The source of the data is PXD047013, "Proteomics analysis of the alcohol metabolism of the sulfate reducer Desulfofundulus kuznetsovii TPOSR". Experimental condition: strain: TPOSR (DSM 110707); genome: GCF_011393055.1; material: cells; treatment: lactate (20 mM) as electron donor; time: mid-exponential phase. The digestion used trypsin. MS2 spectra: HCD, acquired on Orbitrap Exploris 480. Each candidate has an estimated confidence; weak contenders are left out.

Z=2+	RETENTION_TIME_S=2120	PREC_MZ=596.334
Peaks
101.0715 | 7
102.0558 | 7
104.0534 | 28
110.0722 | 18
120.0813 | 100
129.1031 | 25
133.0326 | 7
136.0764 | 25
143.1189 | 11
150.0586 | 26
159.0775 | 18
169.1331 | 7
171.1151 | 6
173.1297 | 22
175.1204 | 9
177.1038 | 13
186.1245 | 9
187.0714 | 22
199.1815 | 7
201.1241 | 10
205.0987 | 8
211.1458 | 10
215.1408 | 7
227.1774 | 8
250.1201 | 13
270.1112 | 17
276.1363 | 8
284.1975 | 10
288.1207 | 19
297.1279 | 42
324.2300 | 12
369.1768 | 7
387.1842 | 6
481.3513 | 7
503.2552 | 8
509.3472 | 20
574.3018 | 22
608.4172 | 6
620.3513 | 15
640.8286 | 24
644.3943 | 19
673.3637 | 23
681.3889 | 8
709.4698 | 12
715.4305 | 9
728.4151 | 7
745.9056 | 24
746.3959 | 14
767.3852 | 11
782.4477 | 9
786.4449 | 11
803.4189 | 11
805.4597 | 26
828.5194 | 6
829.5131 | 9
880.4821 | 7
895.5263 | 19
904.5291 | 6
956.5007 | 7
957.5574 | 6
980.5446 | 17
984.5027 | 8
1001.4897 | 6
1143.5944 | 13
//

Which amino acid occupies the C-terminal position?
Methionine, symbol M.

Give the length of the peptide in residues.
Residue count: 11.

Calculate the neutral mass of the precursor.
With 1.00728 as the proton mass, (m/z − 1.00728) × 2 = 1190.653 Da.

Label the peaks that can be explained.
immonium E	102.0558
immonium M	104.0534
immonium F	120.0813
y1	150.0586
a2	159.0775
b2	187.0714
b3-H2O	270.1112
b3	288.1207
y2	297.1279
int. PLI	324.2300
b4-H2O	369.1768
b4	387.1842
y5	620.3513
b8	782.4477
y7	805.4597
b9	895.5263
y8	904.5291

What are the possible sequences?
GETVGKPLIFM, probability 90%

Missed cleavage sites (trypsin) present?
Zero.

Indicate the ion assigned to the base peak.
m/z 120.0813, ion immonium F, the immonium ion of phenylalanine.